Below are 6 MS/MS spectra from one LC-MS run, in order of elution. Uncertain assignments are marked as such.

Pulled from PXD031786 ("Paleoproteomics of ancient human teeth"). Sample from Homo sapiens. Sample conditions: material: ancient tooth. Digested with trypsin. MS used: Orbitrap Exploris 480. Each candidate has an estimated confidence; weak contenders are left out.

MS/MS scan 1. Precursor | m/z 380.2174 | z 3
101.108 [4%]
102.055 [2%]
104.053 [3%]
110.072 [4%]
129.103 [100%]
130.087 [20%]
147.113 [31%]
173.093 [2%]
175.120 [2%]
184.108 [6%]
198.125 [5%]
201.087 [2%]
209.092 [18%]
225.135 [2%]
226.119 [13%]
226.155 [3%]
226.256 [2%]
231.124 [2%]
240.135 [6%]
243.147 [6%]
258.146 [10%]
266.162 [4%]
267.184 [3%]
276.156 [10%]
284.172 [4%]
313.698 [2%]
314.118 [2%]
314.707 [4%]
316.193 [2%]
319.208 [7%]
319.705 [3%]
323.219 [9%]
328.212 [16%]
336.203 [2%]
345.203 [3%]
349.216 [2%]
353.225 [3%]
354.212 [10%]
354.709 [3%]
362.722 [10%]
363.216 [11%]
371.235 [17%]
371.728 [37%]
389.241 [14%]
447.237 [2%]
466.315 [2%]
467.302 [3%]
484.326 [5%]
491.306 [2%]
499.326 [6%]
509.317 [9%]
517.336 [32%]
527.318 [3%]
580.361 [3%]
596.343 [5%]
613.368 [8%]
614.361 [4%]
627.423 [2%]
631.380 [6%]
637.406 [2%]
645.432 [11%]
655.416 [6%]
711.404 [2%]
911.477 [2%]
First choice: VKEAMAPKHK 99%
PTMs: none
Backbone bonds with an ion: 6 of 9
Taxon: Bos taurus
Stretches of unproven order: V1-K2, E3-A4, P7-K8
Annotation: 147.113 (y1+); 284.172 (y2+); 509.317 (y4+); 580.361 (y5+); 711.404 (y6+); 911.477 (y8+); 129.103 (y1-H2O+); 130.087 (y1-NH3+); 266.162 (y2-H2O+); 198.125 (y3-NH3++); 491.306 (y4-H2O+); 447.237 (y8-H2O++); 101.108 (imm(K)); 102.055 (imm(E)); 104.053 (imm(M)); 110.072 (imm(H))

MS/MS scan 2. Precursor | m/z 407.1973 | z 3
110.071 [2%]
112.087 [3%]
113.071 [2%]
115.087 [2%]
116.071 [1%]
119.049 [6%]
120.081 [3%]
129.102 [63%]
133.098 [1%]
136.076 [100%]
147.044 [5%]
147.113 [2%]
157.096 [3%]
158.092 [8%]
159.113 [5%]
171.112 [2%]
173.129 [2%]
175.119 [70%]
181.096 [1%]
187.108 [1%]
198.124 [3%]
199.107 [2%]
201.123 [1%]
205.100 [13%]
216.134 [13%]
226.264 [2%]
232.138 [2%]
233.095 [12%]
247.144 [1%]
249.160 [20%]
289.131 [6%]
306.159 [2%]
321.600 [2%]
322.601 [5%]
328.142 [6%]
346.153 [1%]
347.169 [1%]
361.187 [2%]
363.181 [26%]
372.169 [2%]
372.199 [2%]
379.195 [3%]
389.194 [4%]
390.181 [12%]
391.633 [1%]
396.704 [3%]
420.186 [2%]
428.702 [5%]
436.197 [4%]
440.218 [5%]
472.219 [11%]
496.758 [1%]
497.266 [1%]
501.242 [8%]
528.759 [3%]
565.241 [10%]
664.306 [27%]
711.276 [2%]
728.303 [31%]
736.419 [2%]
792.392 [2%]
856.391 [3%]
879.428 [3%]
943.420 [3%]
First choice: YISKYEM[Oxidation]NR 99%
PTMs: oxidation on M7
Backbone bonds with an ion: 7 of 8
Taxon: Bos taurus
Stretches of unproven order: M7-N8
Annotation: 175.119 (y1+); 436.197 (y3+); 565.241 (y4+); 728.303 (y5+); 856.391 (y6+); 428.702 (y6++); 472.219 (y7++); 528.759 (y8++); 158.092 (y1-NH3+); 372.199 (y3-CH4SO+); 501.242 (y4-CH4SO+); 664.306 (y5-CH4SO+); 711.276 (y5-NH3+); 396.704 (y6-CH4SO++); 420.186 (y6-NH3++); 879.428 (y7-CH4SO+); 440.218 (y7-CH4SO++); 496.758 (y8-CH4SO++); 249.160 (a2+); 173.129 (internal IS-CO); 198.124 (internal SK-H2O); 201.123 (internal IS); 216.134 (internal SK); 361.187 (internal SKY-H2O); 379.195 (internal SKY); 112.087 (imm(R-NH3)); 136.076 (imm(Y))

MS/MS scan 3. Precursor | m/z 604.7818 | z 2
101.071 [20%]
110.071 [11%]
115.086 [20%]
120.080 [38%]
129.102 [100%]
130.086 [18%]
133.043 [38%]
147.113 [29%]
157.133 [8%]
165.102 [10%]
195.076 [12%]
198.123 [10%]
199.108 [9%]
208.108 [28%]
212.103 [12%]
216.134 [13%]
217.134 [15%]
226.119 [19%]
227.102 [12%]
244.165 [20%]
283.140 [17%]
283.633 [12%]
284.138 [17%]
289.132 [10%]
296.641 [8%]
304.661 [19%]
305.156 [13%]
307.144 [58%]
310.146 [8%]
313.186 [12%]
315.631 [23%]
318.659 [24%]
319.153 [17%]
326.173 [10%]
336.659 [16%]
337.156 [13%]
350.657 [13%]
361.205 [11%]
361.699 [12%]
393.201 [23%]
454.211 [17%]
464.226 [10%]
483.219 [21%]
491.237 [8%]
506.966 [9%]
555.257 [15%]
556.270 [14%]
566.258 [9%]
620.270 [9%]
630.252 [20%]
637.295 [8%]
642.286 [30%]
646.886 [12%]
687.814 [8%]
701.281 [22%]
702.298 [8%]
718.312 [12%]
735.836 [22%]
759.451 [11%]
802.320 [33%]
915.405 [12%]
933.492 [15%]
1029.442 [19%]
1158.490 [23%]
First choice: KSSSTYTFC[Carbamidomethyl]K 99%
PTMs: carbamidomethylation on C9
Backbone bonds with an ion: 6 of 9
Taxon: Homo sapiens
Stretches of unproven order: K1-S2, S3-T5
Annotation: 147.113 (y1+); 307.144 (y2+); 454.211 (y3+); 555.257 (y4+); 718.312 (y5+); 216.134 (b2+); 491.237 (b5+); 129.102 (y1-H2O+); 130.086 (y1-NH3+); 289.132 (y2-H2O+); 350.657 (y5-H2O++); 198.123 (b2-H2O+); 199.108 (b2-NH3+); 318.659 (b6-H2O++); 120.080 (imm(F)); 133.043 (imm(C(cam)))

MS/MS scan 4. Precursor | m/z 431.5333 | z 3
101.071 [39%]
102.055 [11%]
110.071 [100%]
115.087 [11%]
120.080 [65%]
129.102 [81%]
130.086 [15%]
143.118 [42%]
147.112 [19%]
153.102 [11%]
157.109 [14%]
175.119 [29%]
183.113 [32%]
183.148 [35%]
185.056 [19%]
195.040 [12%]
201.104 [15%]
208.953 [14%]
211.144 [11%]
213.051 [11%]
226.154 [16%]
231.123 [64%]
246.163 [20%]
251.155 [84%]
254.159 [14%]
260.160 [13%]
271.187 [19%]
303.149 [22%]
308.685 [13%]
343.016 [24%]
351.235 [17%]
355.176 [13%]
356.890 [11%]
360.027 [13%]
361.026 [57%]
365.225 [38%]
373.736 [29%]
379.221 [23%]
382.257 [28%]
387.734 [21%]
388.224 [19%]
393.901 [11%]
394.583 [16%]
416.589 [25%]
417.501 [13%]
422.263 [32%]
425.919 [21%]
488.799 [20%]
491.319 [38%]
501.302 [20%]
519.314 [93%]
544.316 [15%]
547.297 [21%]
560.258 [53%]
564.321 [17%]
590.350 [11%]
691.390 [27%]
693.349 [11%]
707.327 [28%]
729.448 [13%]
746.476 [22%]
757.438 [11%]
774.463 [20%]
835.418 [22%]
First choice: DNPMKFPC[Carbamidomethyl]QR 90%
PTMs: carbamidomethylation on C8
Backbone bonds with an ion: 5 of 9
Taxon: Bos taurus
Stretches of unproven order: D1-N2, P3-M4, P7-Q9
Annotation: 175.119 (y1+); 560.258 (y4+); 707.327 (y5+); 835.418 (y6+); 355.176 (y8+++); 157.109 (y1-H2O+); 213.051 (b2-NH3+); 101.071 (imm(Q)); 120.080 (imm(F))

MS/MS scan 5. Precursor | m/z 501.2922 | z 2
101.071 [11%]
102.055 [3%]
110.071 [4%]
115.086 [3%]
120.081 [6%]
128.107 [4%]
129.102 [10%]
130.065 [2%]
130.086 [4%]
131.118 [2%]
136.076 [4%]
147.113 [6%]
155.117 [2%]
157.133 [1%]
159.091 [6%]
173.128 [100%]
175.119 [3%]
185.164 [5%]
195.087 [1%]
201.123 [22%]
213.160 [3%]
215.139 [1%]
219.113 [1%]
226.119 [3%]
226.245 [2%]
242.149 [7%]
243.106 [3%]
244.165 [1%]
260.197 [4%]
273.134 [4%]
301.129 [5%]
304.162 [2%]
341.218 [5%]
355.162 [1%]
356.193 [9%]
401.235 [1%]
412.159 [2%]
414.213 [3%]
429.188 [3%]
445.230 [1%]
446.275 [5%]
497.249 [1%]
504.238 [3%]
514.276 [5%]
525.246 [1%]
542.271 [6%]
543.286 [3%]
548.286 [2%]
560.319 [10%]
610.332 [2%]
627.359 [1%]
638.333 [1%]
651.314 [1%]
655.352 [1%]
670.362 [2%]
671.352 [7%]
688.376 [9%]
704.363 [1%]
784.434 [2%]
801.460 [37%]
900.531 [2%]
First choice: TVLQNWLK 99%
PTMs: none
Backbone bonds with an ion: 7 of 7
Taxon: Homo sapiens
Stretches of unproven order: none
Annotation: 147.113 (y1+); 260.197 (y2+); 446.275 (y3+); 560.319 (y4+); 688.376 (y5+); 801.460 (y6+); 401.235 (y6++); 900.531 (y7+); 201.123 (b2+); 129.102 (y1-H2O+); 130.086 (y1-NH3+); 543.286 (y4-NH3+); 671.352 (y5-NH3+); 784.434 (y6-NH3+); 173.128 (a2+); 185.164 (internal VL-CO); 213.160 (internal VL); 242.149 (internal LQ); 243.106 (internal QN); 273.134 (internal NW-CO); 301.129 (internal NW); 341.218 (internal VLQ); 356.193 (internal LQN); 414.213 (internal NWL); 429.188 (internal QNW); 542.271 (internal LQNW); 101.071 (imm(Q)); 159.091 (imm(W))

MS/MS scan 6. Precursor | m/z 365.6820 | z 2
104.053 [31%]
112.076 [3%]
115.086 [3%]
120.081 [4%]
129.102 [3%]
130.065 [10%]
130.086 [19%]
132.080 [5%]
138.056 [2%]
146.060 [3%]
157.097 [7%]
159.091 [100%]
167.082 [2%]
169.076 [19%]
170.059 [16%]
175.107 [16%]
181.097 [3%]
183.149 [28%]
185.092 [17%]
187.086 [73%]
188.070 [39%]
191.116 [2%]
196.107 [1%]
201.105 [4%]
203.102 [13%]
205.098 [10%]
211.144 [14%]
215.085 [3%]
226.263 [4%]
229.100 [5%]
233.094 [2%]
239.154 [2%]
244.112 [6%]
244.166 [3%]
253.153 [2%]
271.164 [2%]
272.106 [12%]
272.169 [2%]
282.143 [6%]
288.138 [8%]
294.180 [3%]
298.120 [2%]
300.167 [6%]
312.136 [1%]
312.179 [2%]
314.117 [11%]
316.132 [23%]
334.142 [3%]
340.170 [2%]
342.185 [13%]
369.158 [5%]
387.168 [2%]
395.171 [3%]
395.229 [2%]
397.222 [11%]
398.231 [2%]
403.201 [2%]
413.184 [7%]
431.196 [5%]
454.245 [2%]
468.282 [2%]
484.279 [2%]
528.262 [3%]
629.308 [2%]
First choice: [Gln->pyro-Glu]-QVAMNGK 70%
Annotation: 282.143 (b3+); 413.184 (b4+); 129.102 (y1-H2O+); 130.086 (y1-NH3+); 300.167 (y3-H2O+); 395.171 (b4-H2O+); 104.053 (imm(M))